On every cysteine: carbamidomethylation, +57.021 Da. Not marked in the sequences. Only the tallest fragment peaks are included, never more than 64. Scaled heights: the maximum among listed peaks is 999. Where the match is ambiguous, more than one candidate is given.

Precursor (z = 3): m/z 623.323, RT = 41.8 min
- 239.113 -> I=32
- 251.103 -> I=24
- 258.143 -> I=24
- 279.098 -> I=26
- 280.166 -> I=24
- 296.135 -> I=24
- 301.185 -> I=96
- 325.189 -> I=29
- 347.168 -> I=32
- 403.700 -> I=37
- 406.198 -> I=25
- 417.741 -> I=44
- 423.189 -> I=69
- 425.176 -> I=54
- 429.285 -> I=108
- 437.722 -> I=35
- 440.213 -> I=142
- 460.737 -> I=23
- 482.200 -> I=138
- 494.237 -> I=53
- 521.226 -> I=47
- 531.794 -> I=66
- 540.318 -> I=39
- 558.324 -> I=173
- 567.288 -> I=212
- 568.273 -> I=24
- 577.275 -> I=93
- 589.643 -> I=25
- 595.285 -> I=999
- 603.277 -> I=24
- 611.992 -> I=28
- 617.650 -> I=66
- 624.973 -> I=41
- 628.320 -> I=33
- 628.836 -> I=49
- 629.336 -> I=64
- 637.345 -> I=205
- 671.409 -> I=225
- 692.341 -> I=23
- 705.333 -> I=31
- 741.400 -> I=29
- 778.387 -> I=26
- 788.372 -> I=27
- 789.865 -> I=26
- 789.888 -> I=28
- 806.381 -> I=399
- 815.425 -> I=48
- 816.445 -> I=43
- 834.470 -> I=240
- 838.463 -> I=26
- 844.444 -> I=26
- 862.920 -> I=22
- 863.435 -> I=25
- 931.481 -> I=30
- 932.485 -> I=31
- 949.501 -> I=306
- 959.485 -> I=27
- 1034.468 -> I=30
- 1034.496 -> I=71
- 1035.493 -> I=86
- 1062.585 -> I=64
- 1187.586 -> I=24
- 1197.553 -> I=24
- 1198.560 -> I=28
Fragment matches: {"b2": 239.113, "int DY-28": 251.103, "int EK": 258.143, "int DY": 279.098, "b3": 296.135, "y3": 301.185, "int IPN": 325.189, "b8^2+": 403.700, "int YLE": 406.198, "y7^2+": 417.741, "b4": 425.176, "y4": 429.285, "int PNID": 440.213, "b5": 482.200, "int DYLE": 521.226, "y9^2+": 531.794, "y5-18": 540.318, "y5": 558.324, "a6": 567.288, "b6-18": 577.275, "y16^3+": 589.643, "b6": 595.285, "int PNIDY": 603.277, "prec-17^3+": 617.650, "y11-17^2+": 628.836, "y11-17^2+ isotope": 629.336, "y11^2+": 637.345, "y6": 671.409, "b7": 692.341, "a8": 778.387, "b8-18": 788.372, "b8": 806.381, "y15^2+": 815.425, "y7": 834.470, "y8-18": 931.481, "y8-17": 932.485, "y8": 949.501, "b10": 1034.496, "b10 isotope": 1035.493, "y9": 1062.585, "b11": 1197.553, "b11 isotope": 1198.560}
Best match: THGEGIPNIDYLEKPGK - 99%
Formula: C83H130N22O27
Cleavages seen: 14 of 16
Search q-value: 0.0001

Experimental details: Sample origin: Adineta vaga. The sample: material: whole animal soluble protein extract. Cleaved with trypsin. The spectra were recorded on timsTOF Pro.